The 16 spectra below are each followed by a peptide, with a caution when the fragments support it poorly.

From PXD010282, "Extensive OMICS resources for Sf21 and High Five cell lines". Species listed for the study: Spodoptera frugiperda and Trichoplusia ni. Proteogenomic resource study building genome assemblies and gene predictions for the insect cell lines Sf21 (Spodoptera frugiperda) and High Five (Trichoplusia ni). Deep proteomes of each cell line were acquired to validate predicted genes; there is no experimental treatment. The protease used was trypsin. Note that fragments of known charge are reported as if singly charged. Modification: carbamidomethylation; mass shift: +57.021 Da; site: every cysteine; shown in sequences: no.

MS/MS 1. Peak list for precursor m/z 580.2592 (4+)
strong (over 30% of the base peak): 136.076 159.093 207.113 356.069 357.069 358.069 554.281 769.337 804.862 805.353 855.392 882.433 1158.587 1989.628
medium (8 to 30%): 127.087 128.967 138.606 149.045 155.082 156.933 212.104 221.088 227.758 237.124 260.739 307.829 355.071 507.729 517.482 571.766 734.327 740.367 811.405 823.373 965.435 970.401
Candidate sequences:
  AYGPGYTAAM(+15.99)DNHAAAWGGGHAR [0.90]
Modifications: oxidation on M10 | Precursor mass error: -0.3 ppm | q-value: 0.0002 | Source protein: Aminopeptidase W07G4.4 (LOC113506144, A0A7E5WVD4) | Organism: Trichoplusia ni | Observed mass: 2317.008 Da
Assigned peaks: 554.281 y6; 769.337 y15++; 207.113 a2; 855.392 y17++; 136.076 immonium Y; 804.862 y16++; 882.433 y9; 159.093 immonium W; 127.087 int GP-CO; 740.367 y7; 811.405 y8; 212.104 int GPG; 155.082 int GP; 965.435 y19++

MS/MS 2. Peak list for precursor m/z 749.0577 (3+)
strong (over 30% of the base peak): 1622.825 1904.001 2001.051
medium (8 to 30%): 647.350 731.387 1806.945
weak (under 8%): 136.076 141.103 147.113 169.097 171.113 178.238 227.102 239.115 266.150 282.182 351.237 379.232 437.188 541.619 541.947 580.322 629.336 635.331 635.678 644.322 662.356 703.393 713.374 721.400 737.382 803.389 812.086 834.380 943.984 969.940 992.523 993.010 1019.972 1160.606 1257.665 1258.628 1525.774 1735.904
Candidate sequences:
  (+42.01)-TTPPALPHIDRELDLSNTGR [0.90]
Modifications: acetylation on the N-terminus | Precursor mass error: +0.6 ppm | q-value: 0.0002 | Source protein: General transcription factor IIF subunit 2 (LOC113493307, A0A7E5VFI3) | Organism: Trichoplusia ni | Observed mass: 2244.151 Da
Assigned peaks: 2001.051 y18; 1904.001 y17; 1622.825 y14; 1806.945 y16; 647.350 y6; 1735.904 y15; 379.232 int PPAL; 1525.774 y13; 227.102 b2-H2O; 266.150 int PPA; 992.523 y18-NH3++; 169.097 int PA; 1160.606 y10; 282.182 int PAL; 629.336 y6-H2O; 943.984 y17-NH3++; 141.103 int PA-CO

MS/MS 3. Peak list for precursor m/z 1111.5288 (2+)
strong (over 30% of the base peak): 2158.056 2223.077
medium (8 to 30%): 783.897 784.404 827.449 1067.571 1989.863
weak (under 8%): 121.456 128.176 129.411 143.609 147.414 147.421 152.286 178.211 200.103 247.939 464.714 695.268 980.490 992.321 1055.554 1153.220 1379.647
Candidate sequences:
  AQPM(+15.99)PDGLPEDIDEGRVNPR [0.60]
Observed mass: 2221.043 Da
Assigned peaks: 784.404 y14++ isotope; 783.897 y14++; 827.449 y7; 1055.554 y9; 1379.647 y12-NH3; 695.268 b7-H2O; 200.103 b2

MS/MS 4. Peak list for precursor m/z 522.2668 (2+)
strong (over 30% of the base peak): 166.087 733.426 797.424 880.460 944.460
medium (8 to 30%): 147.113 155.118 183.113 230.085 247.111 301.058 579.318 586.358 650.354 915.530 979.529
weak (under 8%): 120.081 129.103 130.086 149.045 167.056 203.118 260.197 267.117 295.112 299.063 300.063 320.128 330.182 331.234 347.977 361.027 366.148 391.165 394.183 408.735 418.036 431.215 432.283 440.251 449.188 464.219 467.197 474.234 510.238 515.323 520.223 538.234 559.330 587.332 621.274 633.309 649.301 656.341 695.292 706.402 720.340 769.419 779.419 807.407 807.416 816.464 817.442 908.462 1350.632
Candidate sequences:
  VM(+15.99)FAM(+15.99)TAIK [0.99]
Modifications: oxidation on M2 and oxidation on M5 | Precursor mass error: -0.1 ppm | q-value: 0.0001 | Observed mass: 1042.519 Da
Assigned peaks: 797.424 y7; 733.426 y7-CH4SO; 880.460 y8-CH4SO; 944.460 y8; 650.354 y6; 247.111 b2; 147.113 y1; 183.113 b2-CH4SO; 586.358 y6-CH4SO; 579.318 y5; 432.283 y4; 260.197 y2; 130.086 y1-NH3; 331.234 y3; 515.323 y5-CH4SO; 129.103 y1-H2O; 366.148 int M(+15.99)FA; 720.340 b7-CH4SO; 467.197 int FAM(+15.99)T; 394.183 b3; 779.419 y7-H2O; 464.219 y8-NH3++; 120.081 immonium F; 320.128 int AM(+15.99)T; 330.182 b3-CH4SO; 391.165 int AM(+15.99)TA; 649.301 b6-CH4SO; 695.292 b6-H2O

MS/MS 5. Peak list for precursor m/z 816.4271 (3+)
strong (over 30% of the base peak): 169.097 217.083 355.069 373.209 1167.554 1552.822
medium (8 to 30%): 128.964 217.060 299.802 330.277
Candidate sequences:
  TDLPAIDAVASIIGTLHQEEPEK [0.60]
Observed mass: 2446.259 Da
Assigned peaks: 1167.554 y10; 217.083 b2; 169.097 int PA; 373.209 y3

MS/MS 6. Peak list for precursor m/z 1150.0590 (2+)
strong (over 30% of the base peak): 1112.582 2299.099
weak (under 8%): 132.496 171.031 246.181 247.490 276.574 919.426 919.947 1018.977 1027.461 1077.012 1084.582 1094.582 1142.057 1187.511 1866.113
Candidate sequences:
  EFARPAAQLQPHDNFDSEVK [0.60]
Observed mass: 2298.103 Da
Assigned peaks: 2299.099 p; 1112.582 b10; 1187.511 y10; 1018.977 b18-NH3++; 919.426 b16++; 1077.012 b19++; 1084.582 a10; 1094.582 b10-H2O; 1027.461 b18++; 246.181 y2

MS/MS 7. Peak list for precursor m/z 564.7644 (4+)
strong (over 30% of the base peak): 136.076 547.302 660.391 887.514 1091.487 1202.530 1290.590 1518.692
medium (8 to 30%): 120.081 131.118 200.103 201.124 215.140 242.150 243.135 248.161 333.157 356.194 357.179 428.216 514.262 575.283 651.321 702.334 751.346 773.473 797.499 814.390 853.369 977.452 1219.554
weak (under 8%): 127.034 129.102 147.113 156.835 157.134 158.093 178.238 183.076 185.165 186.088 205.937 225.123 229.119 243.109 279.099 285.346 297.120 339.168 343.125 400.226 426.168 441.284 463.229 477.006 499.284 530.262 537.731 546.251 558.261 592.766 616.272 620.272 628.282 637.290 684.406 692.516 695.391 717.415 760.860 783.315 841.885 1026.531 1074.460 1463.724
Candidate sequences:
  LENAFYDIAQNYYHHETK [0.99]
Modifications: none | Precursor mass error: +0.1 ppm | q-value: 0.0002 | Source protein: Trafficking protein particle complex subunit 11 (LOC113505279, A0A7E5WSD9) | Organism: Trichoplusia ni | Observed mass: 2255.028 Da
Assigned peaks: 1290.590 y10; 136.076 immonium Y; 1202.530 y9-NH3; 1518.692 y12; 1091.487 y8; 853.369 b7; 575.283 b5; 428.216 b4; 201.124 int DI-CO; 120.081 immonium F; 1219.554 y9; 514.262 y4; 651.321 y5; 357.179 b3; 814.390 y6; 702.334 y11++; 977.452 y7; 215.140 a2; 200.103 int AQ; 333.157 int NAF; 248.161 y2; 243.135 b2; 751.346 y12-NH3++; 279.099 int YD; 546.251 y8++; 339.168 b3-H2O; 229.119 int DI; 147.113 y1; 637.290 y10-NH3++; 129.102 y1-H2O; 158.093 int NA-CO; 426.168 int FYD; 537.731 y8-NH3++; 225.123 b2-H2O; 1074.460 y8-NH3; 558.261 b5-NH3; 243.109 int QN; 186.088 int NA

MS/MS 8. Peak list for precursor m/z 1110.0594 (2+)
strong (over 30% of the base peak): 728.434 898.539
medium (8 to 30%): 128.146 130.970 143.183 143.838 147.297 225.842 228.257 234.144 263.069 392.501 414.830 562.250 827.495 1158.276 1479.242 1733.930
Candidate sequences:
  SVIDM(+15.99)ITDDESVAVGPNIISK [0.90]
Modifications: oxidation on M5 | Precursor mass error: +0.2 ppm | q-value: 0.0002 | Source protein: Dipeptidyl peptidase 9 isoform X1 (LOC113505436, A0A7E5WSV8) | Organism: Trichoplusia ni | Observed mass: 2218.104 Da
Assigned peaks: 728.434 y7; 898.539 y9; 562.250 b5; 827.495 y8; 263.069 int DM(+15.99); 234.144 y2

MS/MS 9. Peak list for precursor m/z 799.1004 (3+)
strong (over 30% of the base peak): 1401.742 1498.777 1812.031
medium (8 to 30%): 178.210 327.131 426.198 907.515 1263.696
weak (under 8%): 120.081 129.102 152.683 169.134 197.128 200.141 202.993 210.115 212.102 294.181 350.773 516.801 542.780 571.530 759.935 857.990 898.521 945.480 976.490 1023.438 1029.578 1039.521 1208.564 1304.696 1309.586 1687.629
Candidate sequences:
  ASPNDVPPVLAAPHHYLISIQR [0.60]
Observed mass: 2394.279 Da
Assigned peaks: 1812.031 y16; 1263.696 y10; 327.131 int PND; 426.198 int PNDV; 857.990 y15++; 1029.578 y8; 759.935 y13++; 294.181 int VPP

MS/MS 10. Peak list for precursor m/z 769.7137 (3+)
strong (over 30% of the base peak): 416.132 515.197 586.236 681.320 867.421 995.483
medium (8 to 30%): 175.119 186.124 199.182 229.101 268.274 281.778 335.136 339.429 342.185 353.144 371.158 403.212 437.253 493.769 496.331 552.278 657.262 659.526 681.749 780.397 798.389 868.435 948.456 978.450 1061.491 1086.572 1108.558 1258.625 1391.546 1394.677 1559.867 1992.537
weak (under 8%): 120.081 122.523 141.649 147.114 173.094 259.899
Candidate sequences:
  EATSIPMLANGNIQSVEDVYR [0.90]
Modifications: none | Precursor mass error: -0.9 ppm | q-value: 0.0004 | Source protein: tRNA-dihydrouridine(16/17) synthase [NAD(P)(+)] (LOC113506029, A0A7E5WV28) | Organism: Trichoplusia ni | Observed mass: 2306.119 Da
Assigned peaks: 867.421 y7; 995.483 y8; 681.320 y5; 175.119 y1; 1108.558 y9; 978.450 y8-NH3; 780.397 y6; 437.253 y3; 371.158 b4-H2O; 342.185 int IPM; 552.278 y4; 173.094 a2

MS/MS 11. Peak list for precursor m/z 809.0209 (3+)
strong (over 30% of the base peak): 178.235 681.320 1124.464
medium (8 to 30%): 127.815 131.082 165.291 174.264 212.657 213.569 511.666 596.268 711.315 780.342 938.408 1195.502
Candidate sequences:
  SAETPASTTSAPEAGESASTESGDGK [0.30]
  SSDVPASTTSAPEAGESASTESGDGK [0.30]
Observed mass: 2424.041 Da
Assigned peaks (first sequence): 1124.464 y12; 938.408 y10; 780.342 y8; 1195.502 y13; 711.315 y15++; 131.082 a2

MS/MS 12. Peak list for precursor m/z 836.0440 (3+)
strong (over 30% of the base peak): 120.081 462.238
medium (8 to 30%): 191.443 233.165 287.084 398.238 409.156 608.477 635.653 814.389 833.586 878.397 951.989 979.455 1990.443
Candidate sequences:
  LFDSTDLAVDESSFTGETEPAM(+15.99)K [0.60]
Observed mass: 2505.110 Da
Assigned peaks: 462.238 y4; 120.081 immonium F; 814.389 y8-CH4SO; 398.238 y4-CH4SO; 878.397 y8; 979.455 y9; 233.165 a2

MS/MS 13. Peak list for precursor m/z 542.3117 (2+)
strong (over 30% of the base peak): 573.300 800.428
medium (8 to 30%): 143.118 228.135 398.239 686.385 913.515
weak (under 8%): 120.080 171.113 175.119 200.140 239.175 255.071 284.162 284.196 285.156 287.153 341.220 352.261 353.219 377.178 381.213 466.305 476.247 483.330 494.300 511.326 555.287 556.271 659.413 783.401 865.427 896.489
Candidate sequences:
  GLLNIPVSDR [0.99]
Modifications: none | Precursor mass error: +0.4 ppm | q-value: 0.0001 | Source protein: Decaprenyl-diphosphate synthase subunit 2-like (LOC113504721, A0A7E5WRK8) | Organism: Trichoplusia ni | Observed mass: 1082.609 Da
Assigned peaks: 573.300 y5; 800.428 y7; 228.135 int LN; 686.385 y6; 913.515 y8; 398.239 b4; 143.118 a2; 284.196 b3; 171.113 b2; 175.119 y1; 494.300 b5-NH3; 381.213 b4-NH3; 200.140 int LN-CO; 511.326 b5; 483.330 a5; 783.401 y7-NH3; 476.247 y4; 556.271 y5-NH3; 896.489 y8-NH3; 555.287 y5-H2O; 377.178 y3; 341.220 int LLN; 284.162 int PVS; 287.153 y5++

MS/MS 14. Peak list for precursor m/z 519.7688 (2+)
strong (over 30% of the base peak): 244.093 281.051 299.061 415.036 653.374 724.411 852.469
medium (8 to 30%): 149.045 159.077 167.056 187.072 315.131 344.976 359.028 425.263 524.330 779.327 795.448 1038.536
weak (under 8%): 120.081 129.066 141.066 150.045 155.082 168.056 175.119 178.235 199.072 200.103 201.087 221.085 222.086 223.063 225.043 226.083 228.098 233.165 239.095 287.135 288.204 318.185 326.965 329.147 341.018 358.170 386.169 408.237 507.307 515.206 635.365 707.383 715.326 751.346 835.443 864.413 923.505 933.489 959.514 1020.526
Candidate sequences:
  DAGAAEVHIR [0.99]
Modifications: none | Precursor mass error: -2.3 ppm | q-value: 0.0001 | Observed mass: 1037.523 Da
Assigned peaks: 724.411 y6; 852.469 y8; 653.374 y5; 244.093 b3; 795.448 y7; 524.330 y4; 159.077 a2; 187.072 b2; 425.263 y3; 315.131 b4; 1038.536 p; 175.119 y1; 288.204 y2; 923.505 y9; 200.103 int AGA; 386.169 b5; 318.185 y5-H2O++; 129.066 int AG; 515.206 b6; 287.135 a4; 358.170 a5; 201.087 int AE; 707.383 y6-NH3; 635.365 y5-H2O; 329.147 int GAAE; 835.443 y8-NH3; 408.237 y3-NH3; 226.083 b3-H2O; 507.307 y4-NH3

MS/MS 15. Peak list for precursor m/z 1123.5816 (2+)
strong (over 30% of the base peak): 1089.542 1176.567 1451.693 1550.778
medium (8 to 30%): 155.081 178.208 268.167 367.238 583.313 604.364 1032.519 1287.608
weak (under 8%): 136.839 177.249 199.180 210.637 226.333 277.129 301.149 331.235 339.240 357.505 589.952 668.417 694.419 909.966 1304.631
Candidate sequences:
  ILDSPGIVFQSGPESDSSVALK [0.90]
Modifications: none | Precursor mass error: +0.4 ppm | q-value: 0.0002 | Source protein: Guanine nucleotide-binding protein-like 3 homolog (LOC113502427, A0A7E5WGH2) | Organism: Trichoplusia ni | Observed mass: 2245.149 Da
Assigned peaks: 1451.693 y14; 1176.567 y12; 1550.778 y15; 1089.542 y11; 583.313 b6; 268.167 int PGI; 604.364 y6; 1287.608 y13-NH3; 155.081 int PG; 1032.519 y10; 199.180 a2; 1304.631 y13; 331.235 y3

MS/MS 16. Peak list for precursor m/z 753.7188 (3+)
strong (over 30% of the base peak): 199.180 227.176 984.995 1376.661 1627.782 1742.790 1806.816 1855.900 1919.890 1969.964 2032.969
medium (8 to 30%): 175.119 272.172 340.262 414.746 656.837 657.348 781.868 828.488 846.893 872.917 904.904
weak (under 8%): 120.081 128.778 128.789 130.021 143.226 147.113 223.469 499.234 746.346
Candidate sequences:
  LIILDEADAM(+15.99)TNDAQNALRR [0.90]
Modifications: oxidation on M10 | Precursor mass error: +0.9 ppm | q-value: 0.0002 | Observed mass: 2258.135 Da
Assigned peaks: 2032.969 y18; 1919.890 y17; 1806.816 y16; 199.180 a2; 227.176 b2; 1855.900 y17-CH4SO; 1627.782 y15-CH4SO; 1376.661 y12; 828.488 y7; 175.119 y1; 340.262 b3; 414.746 y7++; 781.868 y14++; 746.346 y13++